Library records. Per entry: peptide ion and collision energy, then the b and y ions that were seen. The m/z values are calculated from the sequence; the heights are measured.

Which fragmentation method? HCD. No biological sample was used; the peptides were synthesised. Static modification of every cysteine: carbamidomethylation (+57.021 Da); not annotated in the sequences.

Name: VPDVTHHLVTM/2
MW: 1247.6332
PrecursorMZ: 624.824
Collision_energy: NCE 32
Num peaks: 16
150.058 38 y1
197.128 13 b2
251.106 100 y2
312.155 27 b3
393.698 44 b7²⁺
450.240 84 b8²⁺
499.775 8 b9²⁺
575.290 64 y10²⁺
600.317 16 y5
649.330 21 b6
786.389 30 b7
838.424 10 y7
899.473 67 b8
998.542 14 b9
1052.519 21 y9
1149.572 14 y10

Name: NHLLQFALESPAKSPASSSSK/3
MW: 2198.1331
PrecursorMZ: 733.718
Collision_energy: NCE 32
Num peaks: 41
147.113 12 y1
234.145 12 y2
252.109 100 b2
321.177 9 y3
365.193 52 b3
377.206 4 b6²⁺
408.209 6 y4
412.724 10 b7²⁺
439.733 4 y9²⁺
469.266 4 b8²⁺
475.251 2 y10²⁺
478.277 16 b4
495.241 8 y5
523.777 28 y11²⁺
566.278 3 y6
567.293 25 y12²⁺
606.336 15 b5
631.815 5 y13²⁺
663.331 38 y7
688.357 6 y14²⁺
723.875 9 y15²⁺
725.396 4 b13²⁺
750.363 44 y8
753.404 15 b6
797.410 14 y16²⁺
824.441 29 b7
861.439 14 y17²⁺
878.458 16 y9
917.981 30 y18²⁺
937.525 12 b8
949.495 9 y10
974.523 21 y19²⁺
1046.548 39 y11
1066.568 7 b9
1133.580 20 y12
1153.600 5 b10
1262.622 12 y13
1321.690 2 b12
1375.706 5 y14
1446.743 4 y15
1593.812 2 y16

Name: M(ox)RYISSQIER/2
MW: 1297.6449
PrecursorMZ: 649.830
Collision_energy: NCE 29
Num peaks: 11
175.119 100 y1
304.144 5 b2
441.711 6 b7²⁺
576.312 7 y9²⁺
580.291 7 b4
719.368 51 y6
832.452 32 y7
882.414 22 b7
995.498 84 b8
995.516 84 y8
1124.541 41 b9

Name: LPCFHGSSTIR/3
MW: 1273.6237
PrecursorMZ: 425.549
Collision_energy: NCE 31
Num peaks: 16
175.119 11 y1
211.144 3 b2
288.203 2 y2
328.155 2 b5²⁺
356.665 1 b6²⁺
379.201 26 y7²⁺
389.251 4 y3
452.735 11 y8²⁺
476.283 11 y4
532.751 54 y9²⁺
563.315 12 y5
581.277 100 y10²⁺
620.336 49 y6
757.395 28 y7
904.464 21 y8
1064.494 5 y9

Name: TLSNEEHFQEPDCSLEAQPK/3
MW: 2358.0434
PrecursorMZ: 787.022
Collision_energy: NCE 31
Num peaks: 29
147.113 22 y1
215.139 58 b2
244.166 100 y2
302.171 6 b3
372.224 12 y3
443.261 29 y4
466.729 3 y8²⁺
543.746 2 b9²⁺
572.304 25 y5
572.769 36 y10²⁺
674.299 3 b6
685.388 18 y6
772.420 25 y7
794.323 3 b13²⁺
811.358 10 b7
843.383 14 y14²⁺
907.904 3 y15²⁺
932.451 28 y8
958.427 8 b8
972.426 3 y16²⁺
1029.447 5 y17²⁺
1047.478 19 y9
1072.963 53 y18²⁺
1086.485 15 b9
1144.530 63 y10
1215.528 26 b10
1273.573 12 y11
1401.631 9 y12
1548.700 9 y13

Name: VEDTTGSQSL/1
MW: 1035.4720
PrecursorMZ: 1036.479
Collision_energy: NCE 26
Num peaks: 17
132.102 3 y1
219.134 3 y2
229.118 7 b2
344.145 9 b3
347.193 21 y3
434.225 11 y4
445.193 21 b4
491.246 33 y5
546.241 29 b5
592.294 64 y6
603.262 36 b6
690.294 57 b7
693.341 33 y7
808.368 26 y8
818.353 100 b8
905.385 80 b9
937.411 7 y9

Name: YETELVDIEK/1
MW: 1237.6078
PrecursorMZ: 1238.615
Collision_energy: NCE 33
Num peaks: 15
147.113 21 y1
276.155 41 y2
293.113 100 b2
389.239 44 y3
394.161 57 b3
504.266 94 y4
523.203 81 b4
603.335 52 y5
636.288 48 b5
716.419 24 y6
735.356 15 b6
845.461 7 y7
850.383 31 b7
946.509 12 y8
963.467 2 b8

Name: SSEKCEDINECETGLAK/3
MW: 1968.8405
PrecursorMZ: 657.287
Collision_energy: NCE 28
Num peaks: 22
147.113 30 y1
175.071 15 b2
218.150 23 y2
331.234 6 y3
388.255 17 y4
389.692 14 y7²⁺
418.658 24 b7²⁺
432.209 6 b4
454.213 12 y8²⁺
475.200 7 b8²⁺
489.303 27 y5
511.235 15 y9²⁺
532.222 14 b9²⁺
596.743 22 b10²⁺
618.346 44 y6
721.282 11 b6
778.376 81 y7
836.309 100 b7
907.419 59 y8
949.393 29 b8
1021.462 45 y9
1063.436 9 b9

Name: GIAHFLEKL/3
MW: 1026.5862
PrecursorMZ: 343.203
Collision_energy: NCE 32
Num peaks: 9
132.102 44 y1
171.113 22 b2
260.197 100 y2
389.239 39 y3
393.729 47 y6²⁺
429.248 18 y7²⁺
502.324 20 y4
649.392 46 y5
786.451 5 y6

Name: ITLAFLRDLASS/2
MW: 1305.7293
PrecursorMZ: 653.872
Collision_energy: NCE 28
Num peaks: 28
106.050 12 y1
193.082 98 y2
215.139 94 b2
264.119 13 y3
328.223 19 b3
377.203 1 y4
399.260 29 b4
454.745 2 y8²⁺
465.774 15 b8²⁺
490.264 1 y9²⁺
522.316 13 b9²⁺
546.329 9 b5
546.806 8 y10²⁺
557.835 11 b10²⁺
597.330 3 y11²⁺
601.351 8 b11²⁺
648.331 31 y6
659.413 2 b6
761.415 49 y7
815.514 9 b7
908.484 100 y8
930.541 20 b8
979.521 93 y9
1043.625 37 b9
1092.605 89 y10
1114.662 79 b10
1193.652 26 y11
1201.694 4 b11

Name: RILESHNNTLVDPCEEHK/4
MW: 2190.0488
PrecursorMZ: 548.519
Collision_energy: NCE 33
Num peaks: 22
147.113 33 y1
284.172 16 y2
368.709 12 b6²⁺
383.277 3 b3
400.174 79 y6²⁺
413.214 4 y3
425.730 21 b7²⁺
457.687 4 y7²⁺
482.752 61 b8²⁺
512.319 13 b4
533.275 100 b9²⁺
542.257 17 y4
589.817 32 b10²⁺
599.351 13 b5
639.352 6 b11²⁺
696.865 40 b12²⁺
702.288 27 y5
736.410 13 b6
799.340 68 y6
850.453 4 b7
914.367 13 y7
1013.436 5 y8

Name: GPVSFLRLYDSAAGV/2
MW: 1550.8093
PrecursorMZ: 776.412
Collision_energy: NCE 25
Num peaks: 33
118.086 20 y1
155.081 26 b2
175.108 62 y2
246.145 71 y3
254.150 26 b3
317.182 17 y4
341.182 12 b4
404.214 17 y5
488.250 8 b5
517.295 3 b9²⁺
519.241 19 y6
574.809 16 b10²⁺
601.334 10 b6
618.325 36 b11²⁺
653.843 88 b12²⁺
682.304 10 y7
689.362 100 b13²⁺
717.872 56 b14²⁺
747.901 2 y14²⁺
757.436 23 b7
795.388 7 y8
870.520 24 b8
951.489 17 y9
1033.583 43 b9
1064.573 16 y10
1148.610 30 b10
1211.642 11 y11
1235.642 19 b11
1298.674 27 y12
1306.679 63 b12
1377.716 28 b13
1397.742 4 y13
1434.738 8 b14